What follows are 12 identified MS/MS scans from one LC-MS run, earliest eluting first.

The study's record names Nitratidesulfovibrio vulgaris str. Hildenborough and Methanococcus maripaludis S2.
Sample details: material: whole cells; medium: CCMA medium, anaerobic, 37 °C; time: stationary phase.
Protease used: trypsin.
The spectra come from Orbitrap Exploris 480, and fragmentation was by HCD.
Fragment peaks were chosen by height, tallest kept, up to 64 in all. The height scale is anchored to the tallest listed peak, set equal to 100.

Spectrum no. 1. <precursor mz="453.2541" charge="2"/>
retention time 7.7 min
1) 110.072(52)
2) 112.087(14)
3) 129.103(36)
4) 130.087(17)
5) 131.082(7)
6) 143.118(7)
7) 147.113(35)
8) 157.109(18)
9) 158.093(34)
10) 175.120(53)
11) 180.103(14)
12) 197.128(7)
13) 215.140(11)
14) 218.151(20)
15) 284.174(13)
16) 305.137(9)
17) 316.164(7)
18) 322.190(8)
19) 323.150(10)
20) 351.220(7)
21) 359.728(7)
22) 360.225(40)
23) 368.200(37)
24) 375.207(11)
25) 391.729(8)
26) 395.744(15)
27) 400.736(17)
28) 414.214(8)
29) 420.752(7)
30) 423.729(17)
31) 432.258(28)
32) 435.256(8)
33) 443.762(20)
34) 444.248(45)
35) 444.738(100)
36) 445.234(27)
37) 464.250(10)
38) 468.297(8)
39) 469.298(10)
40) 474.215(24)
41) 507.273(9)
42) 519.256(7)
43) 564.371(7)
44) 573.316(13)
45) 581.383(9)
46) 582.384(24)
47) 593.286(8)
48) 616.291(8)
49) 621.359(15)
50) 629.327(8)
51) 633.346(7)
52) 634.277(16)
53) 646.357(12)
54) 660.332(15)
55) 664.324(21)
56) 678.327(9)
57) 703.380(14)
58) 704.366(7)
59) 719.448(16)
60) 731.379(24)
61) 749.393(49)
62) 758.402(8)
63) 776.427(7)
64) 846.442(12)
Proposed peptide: RPGVYSAR
ID confidence: 85%
Runners-up: n/a
Theoretical neutral mass: 904.4879 Da
Error: +6.3 ppm
Protein match: dITP/XTP pyrophosphatase (DVU_3154, Q726F4)
Residues: 83-90
Observed mass: 904.494 Da
Fragment annotation:
mz,ion
175.12,y1
749.39,y7
375.21,y7^2
573.32,b5
731.38,b7
157.11,y1-18
158.09,y1-17
316.16,y3-17
444.25,precursor-18^2
444.74,precursor-17^2
112.09,imm. R-17
Likely interfering peptide: NAHLALHK/2 at m/z 452.27, with y1 147.11, y2 284.17, b3 323.15, y4 468.30, b5 507.27, y5 581.38

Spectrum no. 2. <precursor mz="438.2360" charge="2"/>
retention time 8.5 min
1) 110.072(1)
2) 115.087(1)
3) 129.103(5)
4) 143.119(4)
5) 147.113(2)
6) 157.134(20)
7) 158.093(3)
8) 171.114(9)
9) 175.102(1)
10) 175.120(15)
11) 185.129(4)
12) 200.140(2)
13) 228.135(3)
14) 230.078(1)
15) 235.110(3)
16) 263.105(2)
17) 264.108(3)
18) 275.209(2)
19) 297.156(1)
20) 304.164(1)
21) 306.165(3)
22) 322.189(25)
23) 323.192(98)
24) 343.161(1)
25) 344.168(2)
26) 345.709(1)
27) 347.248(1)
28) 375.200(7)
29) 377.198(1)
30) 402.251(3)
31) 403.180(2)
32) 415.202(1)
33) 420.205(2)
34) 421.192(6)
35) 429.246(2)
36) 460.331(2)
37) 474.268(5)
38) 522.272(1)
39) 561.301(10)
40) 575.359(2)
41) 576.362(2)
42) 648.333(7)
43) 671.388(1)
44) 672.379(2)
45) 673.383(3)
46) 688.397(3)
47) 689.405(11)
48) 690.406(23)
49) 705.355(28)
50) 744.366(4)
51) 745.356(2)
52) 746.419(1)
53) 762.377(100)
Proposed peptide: IGGSSVAER
ID confidence: 99%
Runners-up: n/a
Theoretical neutral mass: 874.4508 Da
Error: +7.5 ppm
Protein match: Large ribosomal subunit protein uL3 (rpl3, Q6LX10)
Residues: 163-171
Observed mass: 874.457 Da
Fragment annotation:
mz,ion
175.12,y1
304.16,y2
375.20,y3
474.27,y4
561.30,y5
648.33,y6
705.36,y7
762.38,y8
171.11,b2
228.14,b3
158.09,y1-17
744.37,y8-18
745.36,y8-17
297.16,b4-18
143.12,a2
200.14,a3

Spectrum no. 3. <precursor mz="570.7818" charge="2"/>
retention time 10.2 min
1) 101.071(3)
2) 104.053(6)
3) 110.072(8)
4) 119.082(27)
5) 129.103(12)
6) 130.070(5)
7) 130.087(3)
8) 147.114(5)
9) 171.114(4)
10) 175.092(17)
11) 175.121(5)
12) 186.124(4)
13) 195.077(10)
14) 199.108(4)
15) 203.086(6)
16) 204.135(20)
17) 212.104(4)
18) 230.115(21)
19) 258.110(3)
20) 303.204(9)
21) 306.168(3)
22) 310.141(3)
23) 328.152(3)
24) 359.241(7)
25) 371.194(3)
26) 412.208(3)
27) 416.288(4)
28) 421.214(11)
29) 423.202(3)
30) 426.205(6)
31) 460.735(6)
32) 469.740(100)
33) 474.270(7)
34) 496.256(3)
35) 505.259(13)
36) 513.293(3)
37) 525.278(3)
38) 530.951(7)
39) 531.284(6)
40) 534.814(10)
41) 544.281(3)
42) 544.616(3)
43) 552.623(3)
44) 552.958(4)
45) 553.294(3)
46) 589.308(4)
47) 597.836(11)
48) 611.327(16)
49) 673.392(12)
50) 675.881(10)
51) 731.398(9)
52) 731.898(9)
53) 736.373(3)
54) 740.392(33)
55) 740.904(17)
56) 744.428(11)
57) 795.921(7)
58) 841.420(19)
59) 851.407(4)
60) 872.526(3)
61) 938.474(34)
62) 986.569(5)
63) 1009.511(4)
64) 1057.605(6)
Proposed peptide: MAPTEHDALR
ID confidence: 99%
Runners-up: n/a
Theoretical neutral mass: 1139.5393 Da
Error: +8.5 ppm
Protein match: Probable cytosol aminopeptidase (pepA, Q72F03)
Residues: 117-126
Observed mass: 1139.549 Da
Fragment annotation:
mz,ion
175.12,y1
359.24,y3
474.27,y4
611.33,y5
306.17,y5^2
841.42,y7
421.21,y7^2
938.47,y8
469.74,y8^2
1009.51,y9
505.26,y9^2
203.09,b2
412.21,y7-18^2
460.74,y8-18^2
496.26,y9-18^2
175.09,a2
171.11,int(PT-28)
199.11,int(PT)
310.14,int(PTE-18)
328.15,int(PTE)
104.05,imm. M
110.07,imm. H

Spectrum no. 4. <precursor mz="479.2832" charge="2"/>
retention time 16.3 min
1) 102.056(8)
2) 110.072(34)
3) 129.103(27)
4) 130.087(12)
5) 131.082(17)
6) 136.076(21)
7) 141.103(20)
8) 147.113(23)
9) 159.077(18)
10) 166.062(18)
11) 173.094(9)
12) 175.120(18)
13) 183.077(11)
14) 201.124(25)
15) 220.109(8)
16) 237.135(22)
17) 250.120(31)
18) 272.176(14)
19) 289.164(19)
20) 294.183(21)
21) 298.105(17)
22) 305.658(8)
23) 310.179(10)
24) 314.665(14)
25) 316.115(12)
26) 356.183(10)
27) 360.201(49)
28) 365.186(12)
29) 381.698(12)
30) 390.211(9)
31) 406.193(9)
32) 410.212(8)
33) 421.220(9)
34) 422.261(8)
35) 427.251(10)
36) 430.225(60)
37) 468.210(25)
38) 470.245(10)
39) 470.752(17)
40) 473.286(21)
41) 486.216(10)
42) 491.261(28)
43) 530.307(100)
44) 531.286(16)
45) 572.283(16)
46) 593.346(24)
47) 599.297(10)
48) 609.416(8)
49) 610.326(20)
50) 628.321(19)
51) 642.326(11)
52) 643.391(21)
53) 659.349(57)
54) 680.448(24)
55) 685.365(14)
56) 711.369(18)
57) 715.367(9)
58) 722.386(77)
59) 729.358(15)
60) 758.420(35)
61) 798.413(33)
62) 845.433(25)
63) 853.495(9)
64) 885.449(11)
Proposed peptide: NYAHIVLK
ID confidence: 90%
Runners-up: n/a
Theoretical neutral mass: 956.5444 Da
Error: +7.8 ppm
Protein match: PhoH-related protein (DVU_0442, Q72EX6)
Residues: 374-381
Observed mass: 956.552 Da
Fragment annotation:
mz,ion
147.11,y1
609.42,y5
680.45,y6
422.26,y7^2
486.22,b4
599.30,b5
129.10,y1-18
130.09,y1-17
468.21,b4-18
250.12,a2
110.07,imm. H
136.08,imm. Y
Likely interfering peptide: EADLGIAGGR/2 at m/z 479.75, with y1 175.12, y3 289.16, b3 316.12, y4 360.20, y5 473.29, y6 530.31, y7 643.39, y8 758.42

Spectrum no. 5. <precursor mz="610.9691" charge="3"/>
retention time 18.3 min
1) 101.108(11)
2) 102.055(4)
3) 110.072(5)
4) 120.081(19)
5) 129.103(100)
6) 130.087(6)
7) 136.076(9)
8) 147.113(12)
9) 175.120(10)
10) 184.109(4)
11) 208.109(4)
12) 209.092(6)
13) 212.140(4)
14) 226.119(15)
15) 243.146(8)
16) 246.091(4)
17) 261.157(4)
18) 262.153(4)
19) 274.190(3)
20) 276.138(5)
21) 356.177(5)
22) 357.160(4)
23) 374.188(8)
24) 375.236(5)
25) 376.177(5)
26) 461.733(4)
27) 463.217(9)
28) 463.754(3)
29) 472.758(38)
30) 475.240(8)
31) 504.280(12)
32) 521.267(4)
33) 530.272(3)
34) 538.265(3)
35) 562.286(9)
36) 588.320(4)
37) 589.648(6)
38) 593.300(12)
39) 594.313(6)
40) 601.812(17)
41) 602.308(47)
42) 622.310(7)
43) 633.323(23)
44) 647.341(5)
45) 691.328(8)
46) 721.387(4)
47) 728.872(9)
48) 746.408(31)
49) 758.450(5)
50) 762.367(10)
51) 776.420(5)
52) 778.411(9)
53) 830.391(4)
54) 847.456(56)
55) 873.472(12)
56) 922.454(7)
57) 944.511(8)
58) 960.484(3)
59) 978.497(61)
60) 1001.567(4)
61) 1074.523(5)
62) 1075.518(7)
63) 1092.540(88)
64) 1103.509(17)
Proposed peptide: THHVFVSGGFAEVSDNK
ID confidence: 90%
Runners-up: n/a
Theoretical neutral mass: 1829.8697 Da
Error: +8.6 ppm
Protein match: ATP synthase epsilon chain (atpC, Q72E05)
Residues: 59-75
Observed mass: 1829.885 Da
Fragment annotation:
mz,ion
147.11,y1
261.16,y2
463.22,y4
562.29,y5
691.33,y6
762.37,y7
376.18,b3
475.24,b4
622.31,b5
721.39,b6
922.45,b9
461.73,b9^2
129.10,y1-18
130.09,y1-17
101.11,imm. K
102.06,imm. E
110.07,imm. H
120.08,imm. F
Likely interfering peptide: KNMTLEELSR/2 at m/z 610.82, with y1 175.12, b2 243.15, y2 262.15, b3 374.19, y3 375.24, y4 504.28, b5 588.32, y5 633.32, y6 746.41, y7 847.46, y8 978.50, y9 1092.54

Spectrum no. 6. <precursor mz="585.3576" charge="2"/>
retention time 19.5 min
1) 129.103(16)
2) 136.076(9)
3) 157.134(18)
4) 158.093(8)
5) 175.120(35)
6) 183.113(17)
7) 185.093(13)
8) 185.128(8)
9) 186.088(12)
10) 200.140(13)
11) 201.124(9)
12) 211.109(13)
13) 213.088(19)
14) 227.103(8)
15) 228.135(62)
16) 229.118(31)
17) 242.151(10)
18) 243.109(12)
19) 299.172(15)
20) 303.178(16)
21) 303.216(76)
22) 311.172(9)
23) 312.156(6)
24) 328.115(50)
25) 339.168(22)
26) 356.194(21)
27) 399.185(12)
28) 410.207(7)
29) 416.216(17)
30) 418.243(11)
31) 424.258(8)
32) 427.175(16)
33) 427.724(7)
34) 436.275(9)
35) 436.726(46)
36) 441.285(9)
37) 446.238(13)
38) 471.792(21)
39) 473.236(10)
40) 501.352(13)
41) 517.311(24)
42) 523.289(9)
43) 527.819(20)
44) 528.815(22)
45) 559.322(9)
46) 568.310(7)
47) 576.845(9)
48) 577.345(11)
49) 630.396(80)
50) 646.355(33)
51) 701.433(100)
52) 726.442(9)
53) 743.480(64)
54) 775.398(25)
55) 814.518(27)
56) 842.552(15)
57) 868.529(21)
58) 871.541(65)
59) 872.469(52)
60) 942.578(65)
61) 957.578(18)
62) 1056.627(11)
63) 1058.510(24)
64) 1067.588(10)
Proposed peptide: LNAGLAIVDKR
ID confidence: 99%
Runners-up: n/a
Theoretical neutral mass: 1168.6928 Da
Error: +6.7 ppm
Protein match: Ribose-phosphate pyrophosphokinase (prsA, Q72BQ9)
Residues: 183-193
Observed mass: 1168.701 Da
Fragment annotation:
mz,ion
175.12,y1
303.22,y2
418.24,y3
517.31,y4
630.40,y5
701.43,y6
814.52,y7
871.54,y8
436.28,y8^2
942.58,y9
471.79,y9^2
1056.63,y10
528.82,y10^2
228.14,b2
299.17,b3
356.19,b4
158.09,y1-17
211.11,b2-17
339.17,b4-17
523.29,b6-17
200.14,a2
576.85,precursor-17^2
157.13,int(LA-28)
185.13,int(LA)
186.09,int(NA)
242.15,int(AGL)
243.11,int(NAG)
577.35,precursor-17^2 iso1
Likely interfering peptide: IDAPESLAAER/2 at m/z 586.30, with b2 229.12, y4 446.24, y5 559.32, y6 646.36, y7 775.40, y10 1058.51

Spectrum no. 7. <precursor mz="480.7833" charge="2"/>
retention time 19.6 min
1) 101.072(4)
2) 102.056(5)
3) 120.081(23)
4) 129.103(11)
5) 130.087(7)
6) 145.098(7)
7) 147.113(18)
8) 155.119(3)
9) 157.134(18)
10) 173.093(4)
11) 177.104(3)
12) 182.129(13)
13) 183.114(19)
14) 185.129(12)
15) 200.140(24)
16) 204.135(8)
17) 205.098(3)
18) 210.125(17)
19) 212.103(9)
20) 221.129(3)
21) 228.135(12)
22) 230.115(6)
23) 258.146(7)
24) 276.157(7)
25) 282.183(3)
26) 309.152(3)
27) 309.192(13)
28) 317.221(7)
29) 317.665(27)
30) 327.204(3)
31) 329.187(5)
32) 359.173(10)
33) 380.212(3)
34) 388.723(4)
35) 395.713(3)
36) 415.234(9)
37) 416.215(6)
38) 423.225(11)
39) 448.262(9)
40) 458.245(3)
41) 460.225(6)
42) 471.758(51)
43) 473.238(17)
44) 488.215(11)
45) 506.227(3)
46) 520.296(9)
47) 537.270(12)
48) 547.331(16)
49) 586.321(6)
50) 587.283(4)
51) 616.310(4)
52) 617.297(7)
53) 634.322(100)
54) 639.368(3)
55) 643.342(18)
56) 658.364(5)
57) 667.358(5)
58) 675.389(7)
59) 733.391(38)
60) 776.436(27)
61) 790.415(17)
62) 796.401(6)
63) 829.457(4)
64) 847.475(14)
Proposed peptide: LATQVMLGK
ID confidence: 99%
Runners-up: n/a
Theoretical neutral mass: 959.5474 Da
Error: +4.8 ppm
Protein match: Carbamoyl phosphate synthase large chain (carB, Q72FQ1)
Residues: 868-876
Observed mass: 959.552 Da
Fragment annotation:
mz,ion
147.11,y1
204.14,y2
317.22,y3
448.26,y4
547.33,y5
675.39,y6
776.44,y7
388.72,y7^2
847.48,y8
185.13,b2
129.10,y1-18
130.09,y1-17
658.36,y6-17
380.21,y7-17^2
829.46,y8-18
415.23,y8-18^2
157.13,a2
460.23,int(TQVM)
101.07,imm. Q
Likely interfering peptide: QVVPNFEK/2 at m/z 480.76, with b2 228.14, y2 276.16, b3 327.20, y3 423.23, y4 537.27, y5 634.32, y6 733.39

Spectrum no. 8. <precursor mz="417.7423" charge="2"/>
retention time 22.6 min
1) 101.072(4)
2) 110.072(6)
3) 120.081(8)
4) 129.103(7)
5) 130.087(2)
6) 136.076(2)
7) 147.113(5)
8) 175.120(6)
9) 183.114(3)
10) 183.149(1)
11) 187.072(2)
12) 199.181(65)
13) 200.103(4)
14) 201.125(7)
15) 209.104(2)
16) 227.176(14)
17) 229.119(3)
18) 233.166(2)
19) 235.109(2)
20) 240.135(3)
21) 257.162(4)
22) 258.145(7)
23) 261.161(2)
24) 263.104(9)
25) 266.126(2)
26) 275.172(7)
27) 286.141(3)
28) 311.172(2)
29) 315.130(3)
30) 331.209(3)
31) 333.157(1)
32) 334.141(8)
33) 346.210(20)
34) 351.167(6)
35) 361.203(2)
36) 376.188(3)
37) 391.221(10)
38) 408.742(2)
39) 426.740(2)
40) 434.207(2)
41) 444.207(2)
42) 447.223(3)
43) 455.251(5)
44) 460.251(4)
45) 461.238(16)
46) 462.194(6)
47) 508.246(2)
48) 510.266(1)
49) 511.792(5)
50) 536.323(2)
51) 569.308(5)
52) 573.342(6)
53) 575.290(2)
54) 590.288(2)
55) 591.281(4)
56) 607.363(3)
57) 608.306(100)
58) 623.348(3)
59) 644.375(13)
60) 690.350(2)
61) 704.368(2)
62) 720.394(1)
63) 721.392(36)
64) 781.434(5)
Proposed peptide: LLFDAQK
ID confidence: 99%
Runners-up: n/a
Theoretical neutral mass: 833.4647 Da
Error: +6.4 ppm
Protein match: Conserved hypothetical archaeal protein (MMP1217, Q6LXX8)
Residues: 86-92
Observed mass: 833.470 Da
Fragment annotation:
mz,ion
147.11,y1
275.17,y2
346.21,y3
461.24,y4
608.31,y5
721.39,y6
361.20,y6^2
227.18,b2
129.10,y1-18
130.09,y1-17
257.16,y2-18
258.15,y2-17
444.21,y4-17
591.28,y5-17
704.37,y6-17
199.18,a2
187.07,int(DA)
200.10,int(AQ)
233.17,int(LF-28)
235.11,int(FD-28)
261.16,int(LF)
263.10,int(FD)
315.13,int(DAQ)
334.14,int(FDA)
376.19,int(LFD)
447.22,int(LFDA)
101.07,imm. Q
120.08,imm. F

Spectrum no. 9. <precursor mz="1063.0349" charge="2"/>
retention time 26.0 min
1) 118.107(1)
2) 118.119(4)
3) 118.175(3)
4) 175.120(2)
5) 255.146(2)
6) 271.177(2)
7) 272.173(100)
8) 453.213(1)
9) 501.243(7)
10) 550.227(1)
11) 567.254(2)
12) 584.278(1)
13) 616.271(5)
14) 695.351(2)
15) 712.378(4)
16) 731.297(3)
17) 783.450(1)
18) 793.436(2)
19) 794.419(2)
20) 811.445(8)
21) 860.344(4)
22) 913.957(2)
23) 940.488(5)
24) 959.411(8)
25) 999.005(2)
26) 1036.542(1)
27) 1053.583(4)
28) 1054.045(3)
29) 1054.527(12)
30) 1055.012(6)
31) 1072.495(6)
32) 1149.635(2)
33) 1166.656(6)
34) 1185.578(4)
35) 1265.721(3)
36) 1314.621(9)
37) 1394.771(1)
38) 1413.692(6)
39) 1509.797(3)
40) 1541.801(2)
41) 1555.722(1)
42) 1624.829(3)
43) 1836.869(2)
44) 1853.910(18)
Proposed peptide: AGGINGNKVELIVEDDGGDPR
ID confidence: 99%
Runners-up: n/a
Theoretical neutral mass: 2124.0447 Da
Error: +4.9 ppm
Protein match: Amino acid ABC transporter, periplasmic-binding protein (DVU_0712, Q72E67)
Residues: 61-81
Observed mass: 2124.055 Da
Fragment annotation:
mz,ion
175.12,y1
272.17,y2
501.24,y5
616.27,y6
731.30,y7
860.34,y8
959.41,y9
1072.50,y10
1185.58,y11
1314.62,y12
1413.69,y13
913.96,y17^2
999.01,y19^2
584.28,b7
712.38,b8
811.45,b9
940.49,b10
1053.58,b11
1166.66,b12
1265.72,b13
1394.77,b14
1509.80,b15
1624.83,b16
1853.91,b19
255.15,y2-17
453.21,b6-17
567.25,b7-17
695.35,b8-17
793.44,b9-18
794.42,b9-17
1036.54,b11-17
1149.64,b12-17
1836.87,b19-17
783.45,a9
1054.53,precursor-17^2

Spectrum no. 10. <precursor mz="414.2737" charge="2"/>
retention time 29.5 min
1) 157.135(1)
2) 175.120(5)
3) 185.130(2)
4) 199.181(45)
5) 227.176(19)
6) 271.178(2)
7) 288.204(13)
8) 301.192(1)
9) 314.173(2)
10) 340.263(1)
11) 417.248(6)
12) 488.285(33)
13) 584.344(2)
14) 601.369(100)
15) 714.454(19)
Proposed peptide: LLLAELR
ID confidence: 99%
Runners-up: n/a
Theoretical neutral mass: 826.5276 Da
Error: +6.3 ppm
Protein match: Glu/Leu/Phe/Val dehydrogenase family protein (DVU_0964, Q72DG5)
Residues: 837-843
Observed mass: 826.533 Da
Fragment annotation:
mz,ion
175.12,y1
288.20,y2
417.25,y3
488.29,y4
601.37,y5
301.19,y5^2
714.45,y6
227.18,b2
340.26,b3
271.18,y2-17
584.34,y5-17
199.18,a2
157.14,int(LA-28)
185.13,int(LA)
314.17,int(LAE)

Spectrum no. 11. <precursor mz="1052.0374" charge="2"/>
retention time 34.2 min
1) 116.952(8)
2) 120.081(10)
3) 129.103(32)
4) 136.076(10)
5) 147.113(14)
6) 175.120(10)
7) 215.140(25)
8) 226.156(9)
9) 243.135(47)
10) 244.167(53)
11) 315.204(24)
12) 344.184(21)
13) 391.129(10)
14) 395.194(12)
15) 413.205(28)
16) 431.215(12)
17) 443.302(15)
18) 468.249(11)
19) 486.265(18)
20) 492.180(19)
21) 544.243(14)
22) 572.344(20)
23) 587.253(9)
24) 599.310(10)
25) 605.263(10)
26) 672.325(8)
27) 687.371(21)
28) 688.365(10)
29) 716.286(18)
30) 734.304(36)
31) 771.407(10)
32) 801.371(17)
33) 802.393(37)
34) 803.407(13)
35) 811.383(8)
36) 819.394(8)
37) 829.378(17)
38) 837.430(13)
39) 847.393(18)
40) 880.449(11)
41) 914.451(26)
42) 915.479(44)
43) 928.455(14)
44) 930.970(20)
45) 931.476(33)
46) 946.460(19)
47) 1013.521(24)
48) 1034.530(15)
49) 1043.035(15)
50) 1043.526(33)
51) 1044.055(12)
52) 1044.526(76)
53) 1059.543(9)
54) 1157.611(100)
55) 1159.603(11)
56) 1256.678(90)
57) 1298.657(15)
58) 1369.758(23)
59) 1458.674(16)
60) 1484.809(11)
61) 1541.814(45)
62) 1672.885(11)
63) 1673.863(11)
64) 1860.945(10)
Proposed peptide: LETSMGDIVIELDDEKAPK
ID confidence: 99%
Runners-up: n/a
Theoretical neutral mass: 2102.0453 Da
Error: +7.1 ppm
Protein match: Peptidyl-prolyl cis-trans isomerase (ppiB-2, Q72AW7)
Residues: 4-22
Observed mass: 2102.060 Da
Fragment annotation:
mz,ion
147.11,y1
244.17,y2
315.20,y3
443.30,y4
572.34,y5
687.37,y6
802.39,y7
915.48,y8
1044.53,y9
1157.61,y10
1256.68,y11
1369.76,y12
1541.81,y14
771.41,y14^2
880.45,y16^2
1860.95,y17
930.97,y17^2
243.14,b2
344.18,b3
431.22,b4
734.30,b7
847.39,b8
946.46,b9
1059.54,b10
129.10,y1-18
226.16,y2-18
413.21,b4-18
544.24,b5-18
829.38,b8-18
928.46,b9-18
215.14,a2
819.39,a8
1043.04,precursor-18^2
1043.53,precursor-17^2
391.13,int(SMGD)
931.48,y17^2 iso1

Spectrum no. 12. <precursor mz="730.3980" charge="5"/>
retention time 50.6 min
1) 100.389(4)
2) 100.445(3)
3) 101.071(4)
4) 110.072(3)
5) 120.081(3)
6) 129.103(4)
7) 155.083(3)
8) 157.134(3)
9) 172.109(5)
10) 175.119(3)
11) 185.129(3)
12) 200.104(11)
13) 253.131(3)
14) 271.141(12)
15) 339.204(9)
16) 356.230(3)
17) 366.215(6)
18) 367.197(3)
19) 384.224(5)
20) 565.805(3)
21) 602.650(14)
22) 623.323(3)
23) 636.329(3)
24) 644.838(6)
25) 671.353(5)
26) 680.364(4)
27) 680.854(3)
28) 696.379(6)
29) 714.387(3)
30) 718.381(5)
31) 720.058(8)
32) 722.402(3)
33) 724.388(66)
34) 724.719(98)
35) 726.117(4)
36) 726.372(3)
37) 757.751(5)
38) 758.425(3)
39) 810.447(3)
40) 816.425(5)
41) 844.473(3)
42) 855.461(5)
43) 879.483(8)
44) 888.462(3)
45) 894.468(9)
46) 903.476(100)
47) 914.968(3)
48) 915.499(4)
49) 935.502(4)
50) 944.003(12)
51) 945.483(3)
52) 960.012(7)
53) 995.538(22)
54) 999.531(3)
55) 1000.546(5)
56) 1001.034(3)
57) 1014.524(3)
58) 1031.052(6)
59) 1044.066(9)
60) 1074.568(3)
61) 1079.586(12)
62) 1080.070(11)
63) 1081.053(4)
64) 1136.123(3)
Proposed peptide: QQLQHIIATDASAIASIESNIEKLKQQLQDSAR
ID confidence: 90%
Runners-up: n/a
Theoretical neutral mass: 3646.9279 Da
Error: +7.1 ppm
Protein match: Methyl-accepting chemotaxis protein (DVU_1975, Q72AL7)
Residues: 85-117
Observed mass: 3646.954 Da
Fragment annotation:
mz,ion
175.12,y1
945.48,y8
722.40,y12^2
879.48,y15^2
944.00,y16^2
1000.55,y17^2
1044.07,y18^2
696.38,y18^3
1079.59,y19^2
720.06,y19^3
1136.12,y20^2
757.75,y20^3
810.45,y22^3
671.35,y6-18
844.47,b7-17
915.50,b8-17
565.81,b10-18^2
644.84,b12-18^2
680.36,b13-18^2
680.85,b13-17^2
816.43,b16-17^2
101.07,a1
110.07,imm. H